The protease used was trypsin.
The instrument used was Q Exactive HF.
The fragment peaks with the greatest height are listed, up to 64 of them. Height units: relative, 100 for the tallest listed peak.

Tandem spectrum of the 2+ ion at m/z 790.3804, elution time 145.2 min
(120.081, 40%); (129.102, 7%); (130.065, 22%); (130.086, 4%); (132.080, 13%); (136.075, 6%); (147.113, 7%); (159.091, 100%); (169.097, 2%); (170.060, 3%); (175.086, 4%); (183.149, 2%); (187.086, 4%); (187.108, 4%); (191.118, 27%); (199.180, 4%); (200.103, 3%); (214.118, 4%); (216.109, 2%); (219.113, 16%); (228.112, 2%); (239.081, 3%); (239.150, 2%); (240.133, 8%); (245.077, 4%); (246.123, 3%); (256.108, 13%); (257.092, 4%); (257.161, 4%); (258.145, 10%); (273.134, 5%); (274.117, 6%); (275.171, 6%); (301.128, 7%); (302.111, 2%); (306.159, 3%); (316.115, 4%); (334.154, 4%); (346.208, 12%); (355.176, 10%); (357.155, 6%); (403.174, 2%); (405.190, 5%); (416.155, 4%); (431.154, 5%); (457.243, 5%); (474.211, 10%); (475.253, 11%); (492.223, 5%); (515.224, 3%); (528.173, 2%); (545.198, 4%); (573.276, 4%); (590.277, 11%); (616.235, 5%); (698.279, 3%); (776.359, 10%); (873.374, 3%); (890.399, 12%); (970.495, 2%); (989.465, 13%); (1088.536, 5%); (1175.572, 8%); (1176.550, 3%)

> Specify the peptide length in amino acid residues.
The peptide has 13 residues.

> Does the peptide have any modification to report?
No modification to report.

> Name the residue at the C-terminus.
Lysine (K)

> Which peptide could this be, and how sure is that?
1. AFWSVVNWDEAQK 99%

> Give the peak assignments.
imm. F	120.081
y1-H2O	129.102
y1-NH3	130.086
y1	147.113
imm. W	159.091
internal SV-H2O	169.097
internal SV	187.108
a2	191.118
internal AQ	200.103
internal VN	214.118
b2	219.113
internal DE	245.077
internal WS-CO	246.123
internal WS-H2O	256.108
y2-H2O	257.161
y2-NH3	258.145
internal NW-CO	273.134
internal WS	274.117
y2	275.171
internal NW	301.128
internal WD	302.111
internal FW-CO	306.159
internal DEA	316.115
internal FW	334.154
y3	346.208
b3	405.190
internal NWD	416.155
internal WDE	431.154
y4-H2O	457.243
b4-H2O	474.211
y4	475.253
b4	492.223
internal VNWD	515.224
internal NWDE	545.198
b5-H2O	573.276
y5	590.277
y6	776.359
y7-NH3	873.374
y7	890.399
y8	989.465
y9	1088.536
y10	1175.572